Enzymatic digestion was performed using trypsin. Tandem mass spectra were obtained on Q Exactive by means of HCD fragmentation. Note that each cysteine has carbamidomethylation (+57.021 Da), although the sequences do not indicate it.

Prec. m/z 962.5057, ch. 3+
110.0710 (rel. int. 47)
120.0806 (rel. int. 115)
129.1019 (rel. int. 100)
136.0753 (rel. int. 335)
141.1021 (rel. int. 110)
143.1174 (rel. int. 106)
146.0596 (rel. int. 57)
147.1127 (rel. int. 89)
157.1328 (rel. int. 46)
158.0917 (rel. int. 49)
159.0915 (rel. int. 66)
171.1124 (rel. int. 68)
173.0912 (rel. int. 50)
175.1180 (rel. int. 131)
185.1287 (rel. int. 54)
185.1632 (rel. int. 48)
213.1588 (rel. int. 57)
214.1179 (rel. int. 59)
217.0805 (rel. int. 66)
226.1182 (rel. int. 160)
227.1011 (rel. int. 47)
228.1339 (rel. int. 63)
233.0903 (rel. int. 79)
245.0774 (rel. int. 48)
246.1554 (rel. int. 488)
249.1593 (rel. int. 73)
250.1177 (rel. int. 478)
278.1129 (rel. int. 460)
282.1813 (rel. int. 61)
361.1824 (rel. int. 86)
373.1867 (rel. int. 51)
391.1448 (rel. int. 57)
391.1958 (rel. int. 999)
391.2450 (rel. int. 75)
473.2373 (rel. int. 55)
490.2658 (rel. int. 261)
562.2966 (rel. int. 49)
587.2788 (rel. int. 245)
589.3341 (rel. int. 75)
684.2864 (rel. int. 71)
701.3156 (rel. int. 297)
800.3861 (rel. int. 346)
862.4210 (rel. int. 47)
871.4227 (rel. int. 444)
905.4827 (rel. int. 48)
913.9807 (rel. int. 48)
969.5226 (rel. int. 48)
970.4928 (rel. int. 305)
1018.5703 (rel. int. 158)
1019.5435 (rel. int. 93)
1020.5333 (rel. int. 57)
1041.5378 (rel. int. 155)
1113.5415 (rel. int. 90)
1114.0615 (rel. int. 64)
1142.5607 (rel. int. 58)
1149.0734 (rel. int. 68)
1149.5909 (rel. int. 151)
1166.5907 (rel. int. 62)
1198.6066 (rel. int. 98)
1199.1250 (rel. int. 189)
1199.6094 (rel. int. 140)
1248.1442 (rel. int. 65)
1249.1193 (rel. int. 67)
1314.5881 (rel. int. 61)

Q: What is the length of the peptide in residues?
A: The peptide has 27 residues.

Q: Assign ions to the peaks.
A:
- 136.0753: imm Y
- 143.1174: int VA-CO
- 158.0917: y1-NH3
- 171.1124: int VA
- 173.0912: int AT
- 175.1180: y1
- 185.1632: int LV-CO
- 213.1588: int LV
- 214.1179: int VN
- 217.0805: int DT
- 227.1011: int PE
- 245.0774: int ED
- 246.1554: y2
- 250.1177: a2
- 278.1129: b2
- 361.1824: y3
- 373.1867: b3-H2O
- 391.1958: b3
- 473.2373: b4-NH3
- 490.2658: b4
- 587.2788: y5
- 589.3341: b5
- 684.2864: y6-NH3
- 701.3156: y6
- 800.3861: y7
- 871.4227: y8
- 913.9807: b17-H2O^2
- 970.4928: y9
- 1018.5703: b9
- 1041.5378: y10
- 1142.5607: y11
- 1149.0734: y22^2
- 1198.6066: y23^2
- 1248.1442: y24^2

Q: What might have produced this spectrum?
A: NYLVVATTRPETLLGDTAVAVNPEDAR, 0.98

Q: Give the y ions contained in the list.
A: y1, y2, y3, y5, y6, y7, y8, y9, y10, y11, y22, y23 and y24.

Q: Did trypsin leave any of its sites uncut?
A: Missed sites: 0.